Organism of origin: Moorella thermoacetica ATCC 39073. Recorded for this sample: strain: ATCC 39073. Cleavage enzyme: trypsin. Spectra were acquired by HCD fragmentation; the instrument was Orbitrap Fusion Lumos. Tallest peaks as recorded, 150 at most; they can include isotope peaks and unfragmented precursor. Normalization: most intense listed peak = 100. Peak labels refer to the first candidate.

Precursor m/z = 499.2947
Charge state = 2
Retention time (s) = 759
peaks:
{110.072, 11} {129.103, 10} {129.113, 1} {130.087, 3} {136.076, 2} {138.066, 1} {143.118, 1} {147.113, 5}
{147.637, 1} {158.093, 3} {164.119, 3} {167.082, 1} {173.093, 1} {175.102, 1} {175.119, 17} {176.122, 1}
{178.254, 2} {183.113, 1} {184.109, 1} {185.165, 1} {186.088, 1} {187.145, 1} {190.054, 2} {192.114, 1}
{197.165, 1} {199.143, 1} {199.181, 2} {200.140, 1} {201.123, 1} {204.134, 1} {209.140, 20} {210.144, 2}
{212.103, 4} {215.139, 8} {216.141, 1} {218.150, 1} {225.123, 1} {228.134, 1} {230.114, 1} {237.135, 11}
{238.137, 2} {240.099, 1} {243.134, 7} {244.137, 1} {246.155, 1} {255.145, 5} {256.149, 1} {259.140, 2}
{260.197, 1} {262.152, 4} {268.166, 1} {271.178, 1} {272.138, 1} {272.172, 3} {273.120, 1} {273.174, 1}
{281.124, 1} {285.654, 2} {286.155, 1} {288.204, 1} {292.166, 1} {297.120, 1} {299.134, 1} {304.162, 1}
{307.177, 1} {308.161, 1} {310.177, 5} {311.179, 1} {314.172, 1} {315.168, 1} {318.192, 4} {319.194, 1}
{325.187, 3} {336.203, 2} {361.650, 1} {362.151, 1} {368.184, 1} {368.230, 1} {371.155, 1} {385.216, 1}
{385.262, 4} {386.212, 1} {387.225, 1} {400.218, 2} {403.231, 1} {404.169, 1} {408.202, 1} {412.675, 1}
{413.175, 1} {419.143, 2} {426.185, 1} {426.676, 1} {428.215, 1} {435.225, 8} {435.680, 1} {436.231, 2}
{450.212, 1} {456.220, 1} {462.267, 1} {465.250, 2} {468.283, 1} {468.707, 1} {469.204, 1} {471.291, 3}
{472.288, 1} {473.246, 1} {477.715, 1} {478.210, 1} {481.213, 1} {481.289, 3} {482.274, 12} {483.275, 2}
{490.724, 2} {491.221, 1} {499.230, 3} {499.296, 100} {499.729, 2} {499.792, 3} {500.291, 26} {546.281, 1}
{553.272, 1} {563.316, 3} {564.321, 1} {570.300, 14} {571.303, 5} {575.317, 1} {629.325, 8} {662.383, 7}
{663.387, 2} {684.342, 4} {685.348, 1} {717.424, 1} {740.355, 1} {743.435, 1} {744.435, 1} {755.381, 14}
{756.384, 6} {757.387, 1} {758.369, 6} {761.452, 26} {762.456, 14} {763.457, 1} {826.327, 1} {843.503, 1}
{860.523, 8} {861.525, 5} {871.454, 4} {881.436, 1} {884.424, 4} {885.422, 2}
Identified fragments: 175.119 = y1 | 462.267 = y4 | 563.316 = y5 | 662.383 = y6 | 761.452 = y7 | 860.523 = y8 | 237.135 = b2 | 336.203 = b3 | 158.093 = y1-NH3 | 259.140 = y2-NH3 | 743.435 = y7-H2O | 318.192 = b3-H2O | 403.231 = b8-H2O++ | 209.140 = a2 | 499.296 = prec++ | 387.225 = internal VVTS | 110.072 = immonium H | 129.113 = immonium R | 176.122 = y1 M+1 | 210.144 = a2 M+1 | 238.137 = b2 M+1 | 319.194 = b3-H2O M+1 | 564.321 = y5 M+1 | 663.387 = y6 M+1 | 762.456 = y7 M+1 | 763.457 = y7 M+2 | 861.525 = y8 M+1
First choice: HVVVTSVTR
Conf.: firm, 99%
Modifications: none
Elemental formula: C43H76N14O13
Calculated mass: 996.5716 Da
Share of listed intensity explained: 46%
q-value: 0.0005
Source protein: Lipoyl synthase (lipA, Q2RHM6)
Observed mass: 996.575 Da
Residues whose order the peaks leave open: S6-T8
Another precursor seems to contribute: IEANPSNPR/2 at m/z 499.26, with 243.134 = b2 | 272.172 = y2 | 314.172 = b3 | 386.212 = y3 | 428.215 = b4 | 473.246 = y4 | 570.300 = y5 | 684.342 = y6 | 755.381 = y7 | 884.424 = y8